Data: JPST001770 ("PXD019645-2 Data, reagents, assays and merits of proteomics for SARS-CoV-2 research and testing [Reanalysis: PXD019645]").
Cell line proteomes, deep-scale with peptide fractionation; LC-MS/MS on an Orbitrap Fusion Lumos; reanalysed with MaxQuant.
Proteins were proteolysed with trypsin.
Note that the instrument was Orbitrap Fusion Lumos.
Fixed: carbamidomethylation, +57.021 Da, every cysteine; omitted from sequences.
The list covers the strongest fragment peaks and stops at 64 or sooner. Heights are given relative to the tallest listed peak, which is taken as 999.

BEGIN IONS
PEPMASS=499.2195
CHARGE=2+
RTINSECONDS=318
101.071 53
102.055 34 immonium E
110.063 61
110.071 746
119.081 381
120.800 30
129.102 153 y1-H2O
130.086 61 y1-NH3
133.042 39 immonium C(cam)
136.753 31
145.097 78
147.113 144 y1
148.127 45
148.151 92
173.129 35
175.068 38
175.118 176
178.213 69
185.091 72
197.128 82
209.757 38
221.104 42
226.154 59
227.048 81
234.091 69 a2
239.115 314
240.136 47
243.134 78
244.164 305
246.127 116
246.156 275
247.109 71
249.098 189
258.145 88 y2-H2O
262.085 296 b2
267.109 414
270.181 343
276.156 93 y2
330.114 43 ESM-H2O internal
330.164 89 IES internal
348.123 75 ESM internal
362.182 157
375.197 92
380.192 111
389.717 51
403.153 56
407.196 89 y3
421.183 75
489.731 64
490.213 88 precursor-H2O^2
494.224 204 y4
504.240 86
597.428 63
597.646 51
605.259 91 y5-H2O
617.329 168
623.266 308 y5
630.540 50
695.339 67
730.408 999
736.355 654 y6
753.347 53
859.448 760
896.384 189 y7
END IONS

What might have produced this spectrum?
TCIESMEK
Confidence: very high, 99%